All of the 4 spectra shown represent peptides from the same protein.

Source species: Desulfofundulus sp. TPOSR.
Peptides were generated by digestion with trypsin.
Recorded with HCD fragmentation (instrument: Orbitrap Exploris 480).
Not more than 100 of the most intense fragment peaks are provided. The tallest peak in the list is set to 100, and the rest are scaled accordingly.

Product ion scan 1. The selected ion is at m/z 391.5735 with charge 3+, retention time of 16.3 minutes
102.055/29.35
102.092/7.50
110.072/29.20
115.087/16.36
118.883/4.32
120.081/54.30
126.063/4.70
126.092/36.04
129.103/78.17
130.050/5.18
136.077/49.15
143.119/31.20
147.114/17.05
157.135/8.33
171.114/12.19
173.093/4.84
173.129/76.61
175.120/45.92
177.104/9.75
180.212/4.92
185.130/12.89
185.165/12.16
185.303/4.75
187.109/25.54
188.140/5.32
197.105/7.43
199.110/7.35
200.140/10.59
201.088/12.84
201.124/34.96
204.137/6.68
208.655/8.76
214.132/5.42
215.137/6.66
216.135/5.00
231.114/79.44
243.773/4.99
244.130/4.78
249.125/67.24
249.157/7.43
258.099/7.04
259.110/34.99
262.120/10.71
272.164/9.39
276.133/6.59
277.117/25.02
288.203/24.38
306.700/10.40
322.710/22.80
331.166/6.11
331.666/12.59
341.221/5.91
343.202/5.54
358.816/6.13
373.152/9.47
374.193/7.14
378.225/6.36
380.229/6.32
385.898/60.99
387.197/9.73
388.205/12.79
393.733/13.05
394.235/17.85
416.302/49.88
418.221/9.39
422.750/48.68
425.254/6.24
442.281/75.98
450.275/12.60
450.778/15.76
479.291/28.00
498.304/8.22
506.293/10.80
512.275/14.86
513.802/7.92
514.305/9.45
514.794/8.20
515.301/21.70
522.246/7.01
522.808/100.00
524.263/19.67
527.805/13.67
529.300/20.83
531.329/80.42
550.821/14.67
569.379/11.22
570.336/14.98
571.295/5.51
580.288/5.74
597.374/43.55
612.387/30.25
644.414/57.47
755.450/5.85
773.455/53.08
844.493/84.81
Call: KSLAELDKLR
Estimated probability: 99%
Peak identities:
175.120 → y1 +R
288.203 → y2 +L
416.302 → y3 +K
208.655 → y3 2+
531.329 → y4 +D
644.414 → y5 +L
322.710 → y5 2+
773.455 → y6 +E
844.493 → y7 +A
422.750 → y7 2+
479.291 → y8 2+ +L
522.808 → y9 2+ +S
216.135 → b2 +KS
529.300 → b5 +LAE
200.140 → y3-NH3 2+
514.305 → y4-NH3
755.450 → y6-H2O
378.225 → y6-H2O 2+
513.802 → y9-H2O 2+
199.110 → b2-NH3
512.275 → b5-NH3
188.140 → a2
385.898 → precursor-NH3 3+
272.164 → int. SLA
102.055 → imm E

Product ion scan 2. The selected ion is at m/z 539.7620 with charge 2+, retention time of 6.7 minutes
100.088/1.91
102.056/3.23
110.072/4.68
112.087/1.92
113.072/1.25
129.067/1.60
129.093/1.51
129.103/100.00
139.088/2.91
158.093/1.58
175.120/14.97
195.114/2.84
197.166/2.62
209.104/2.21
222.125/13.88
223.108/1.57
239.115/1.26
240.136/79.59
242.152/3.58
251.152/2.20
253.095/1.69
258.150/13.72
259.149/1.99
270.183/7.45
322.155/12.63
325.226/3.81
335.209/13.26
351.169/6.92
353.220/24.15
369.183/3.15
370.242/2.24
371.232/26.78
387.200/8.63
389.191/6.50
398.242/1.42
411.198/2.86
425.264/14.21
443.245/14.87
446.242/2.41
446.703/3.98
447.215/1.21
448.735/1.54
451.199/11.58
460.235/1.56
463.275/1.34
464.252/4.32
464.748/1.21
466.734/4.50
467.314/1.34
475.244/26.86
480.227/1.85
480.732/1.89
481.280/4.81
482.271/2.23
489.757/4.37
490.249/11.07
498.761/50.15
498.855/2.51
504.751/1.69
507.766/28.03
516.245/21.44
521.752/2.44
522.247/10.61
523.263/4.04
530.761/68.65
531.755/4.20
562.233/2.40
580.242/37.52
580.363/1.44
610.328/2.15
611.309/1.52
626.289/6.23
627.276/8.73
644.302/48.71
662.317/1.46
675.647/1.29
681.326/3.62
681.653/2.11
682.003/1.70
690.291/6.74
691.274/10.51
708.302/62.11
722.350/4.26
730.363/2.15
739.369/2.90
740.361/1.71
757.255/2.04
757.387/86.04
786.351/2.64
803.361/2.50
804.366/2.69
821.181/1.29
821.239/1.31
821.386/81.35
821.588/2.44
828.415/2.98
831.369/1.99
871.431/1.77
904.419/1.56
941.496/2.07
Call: EKLQEEM(+15.99)R
Estimated probability: 90%
Peak identities:
175.120 → y1 +R
322.155 → y2 +M(+15.99)
451.199 → y3 +E
580.242 → y4 +E
708.302 → y5 +Q
821.386 → y6 +L
411.198 → y6 2+
475.244 → y7 2+ +K
258.150 → b2 +EK
371.232 → b3 +L
904.419 → b7
158.093 → y1-NH3
387.200 → y3-CH4SO
516.245 → y4-CH4SO
562.233 → y4-H2O
644.302 → y5-CH4SO
690.291 → y5-H2O
691.274 → y5-NH3
757.387 → y6-CH4SO
804.366 → y6-NH3
443.245 → y7-CH4SO 2+
466.734 → y7-NH3 2+
240.136 → b2-H2O
353.220 → b3-H2O
481.280 → b4-H2O
610.328 → b5-H2O
611.309 → b5-NH3
739.369 → b6-H2O
102.056 → a1
507.766 → precursor-CH4SO 2+
530.761 → precursor-H2O 2+
242.152 → int. LQ
112.087 → imm R-NH3

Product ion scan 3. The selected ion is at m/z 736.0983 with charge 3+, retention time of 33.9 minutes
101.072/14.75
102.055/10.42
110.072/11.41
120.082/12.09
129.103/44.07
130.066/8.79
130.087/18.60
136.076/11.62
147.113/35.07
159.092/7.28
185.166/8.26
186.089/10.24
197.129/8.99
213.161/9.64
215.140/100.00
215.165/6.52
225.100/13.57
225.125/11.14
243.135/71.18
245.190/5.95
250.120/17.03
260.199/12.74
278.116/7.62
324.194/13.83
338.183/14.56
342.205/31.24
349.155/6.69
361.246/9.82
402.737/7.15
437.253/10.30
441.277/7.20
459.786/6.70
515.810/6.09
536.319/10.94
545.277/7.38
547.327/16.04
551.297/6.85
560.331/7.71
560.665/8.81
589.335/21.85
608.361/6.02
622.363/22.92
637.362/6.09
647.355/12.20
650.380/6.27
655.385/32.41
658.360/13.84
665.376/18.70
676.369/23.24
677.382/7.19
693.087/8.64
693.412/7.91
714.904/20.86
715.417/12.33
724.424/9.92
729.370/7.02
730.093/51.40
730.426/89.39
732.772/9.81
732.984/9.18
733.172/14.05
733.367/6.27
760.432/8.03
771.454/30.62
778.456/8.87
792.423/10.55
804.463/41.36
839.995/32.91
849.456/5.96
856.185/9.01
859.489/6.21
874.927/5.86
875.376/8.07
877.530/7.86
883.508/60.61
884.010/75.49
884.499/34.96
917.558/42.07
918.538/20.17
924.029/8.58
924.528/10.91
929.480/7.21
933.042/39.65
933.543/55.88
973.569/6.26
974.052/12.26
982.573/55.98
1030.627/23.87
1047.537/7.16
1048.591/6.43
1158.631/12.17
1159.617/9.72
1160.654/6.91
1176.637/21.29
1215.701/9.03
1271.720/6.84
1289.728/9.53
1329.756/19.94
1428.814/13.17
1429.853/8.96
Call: EIVVSHLVNGQIIKEWTIK
Estimated probability: 99%
Peak identities:
147.113 → y1 +K
260.199 → y2 +I
361.246 → y3 +T
547.327 → y4 +W
676.369 → y5 +E
804.463 → y6 +K
402.737 → y6 2+
917.558 → y7 +I
1030.627 → y8 +I
515.810 → y8 2+
1215.701 → y10 +GQ
608.361 → y10 2+
1329.756 → y11 +N
665.376 → y11 2+
1428.814 → y12 +V
714.904 → y12 2+
771.454 → y13 2+ +L
839.995 → y14 2+ +H
883.508 → y15 2+ +S
933.042 → y16 2+ +V
622.363 → y16 3+
982.573 → y17 2+ +V
655.385 → y17 3+
243.135 → b2 +EI
342.205 → b3 +V
441.277 → b4 +V
778.456 → b7 +SHL
877.530 → b8 +V
1048.591 → b10 +NG
1176.637 → b11 +Q
1289.728 → b12 +I
974.052 → b17 2+
129.103 → y1-H2O
130.087 → y1-NH3
658.360 → y5-H2O
924.029 → y16-H2O 2+
924.528 → y16-NH3 2+
973.569 → y17-H2O 2+
225.125 → b2-H2O
324.194 → b3-H2O
647.355 → b6-H2O
760.432 → b7-H2O
859.489 → b8-H2O
1158.631 → b11-H2O
1159.617 → b11-NH3
1271.720 → b12-H2O
102.055 → a1
215.140 → a2
730.093 → precursor-H2O 3+
730.426 → precursor-NH3 3+
185.166 → int. IV-CO
186.089 → int. GQ
213.161 → int. IV
225.100 → int. SH
338.183 → int. SHL
437.253 → int. VSHL
545.277 → int. KEWT
101.072 → imm Q
110.072 → imm H
159.092 → imm W
884.010 → y15 2+ iso1
933.543 → y16 2+ iso1

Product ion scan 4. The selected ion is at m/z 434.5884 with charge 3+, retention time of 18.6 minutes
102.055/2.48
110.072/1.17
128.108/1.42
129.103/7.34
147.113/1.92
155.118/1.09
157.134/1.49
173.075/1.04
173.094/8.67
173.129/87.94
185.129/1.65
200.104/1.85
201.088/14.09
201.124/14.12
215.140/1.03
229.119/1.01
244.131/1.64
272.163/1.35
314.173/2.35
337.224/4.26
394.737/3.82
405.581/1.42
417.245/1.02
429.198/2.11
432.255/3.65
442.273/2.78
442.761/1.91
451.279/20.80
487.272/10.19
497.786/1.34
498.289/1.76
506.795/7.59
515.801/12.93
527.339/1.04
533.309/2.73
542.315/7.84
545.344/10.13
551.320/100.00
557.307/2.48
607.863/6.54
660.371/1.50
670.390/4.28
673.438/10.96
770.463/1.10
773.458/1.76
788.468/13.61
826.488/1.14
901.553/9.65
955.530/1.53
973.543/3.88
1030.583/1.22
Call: SLAELDKLREK
Estimated probability: 99%
Peak identities:
147.113 → y1 +K
432.255 → y3 +RE
545.344 → y4 +L
673.438 → y5 +K
337.224 → y5 2+
788.468 → y6 +D
394.737 → y6 2+
901.553 → y7 +L
451.279 → y7 2+
515.801 → y8 2+ +E
551.320 → y9 2+ +A
607.863 → y10 2+ +L
201.124 → b2 +SL
272.163 → b3 +A
129.103 → y1-H2O
527.339 → y4-H2O
770.463 → y6-H2O
442.273 → y7-H2O 2+
442.761 → y7-NH3 2+
506.795 → y8-H2O 2+
542.315 → y9-H2O 2+
173.129 → a2
157.134 → int. LA-CO
173.094 → int. AE-CO
185.129 → int. LA
201.088 → int. AE
229.119 → int. LD
244.131 → int. DK
314.173 → int. LAE
429.198 → int. AELD
102.055 → imm E

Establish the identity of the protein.
NAD(P)-dependent iron-only hydrogenase iron-sulfur protein (SAMN02745219_01252, A0A1M6EMS8, Desulfofundulus thermosubterraneus).

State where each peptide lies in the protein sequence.
KSLAELDKLR (2-11), SLAELDKLREK (3-13), EKLQEEMR (12-19), EIVVSHLVNGQIIKEWTIK (100-118).

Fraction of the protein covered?
31% (37 of 118 residues).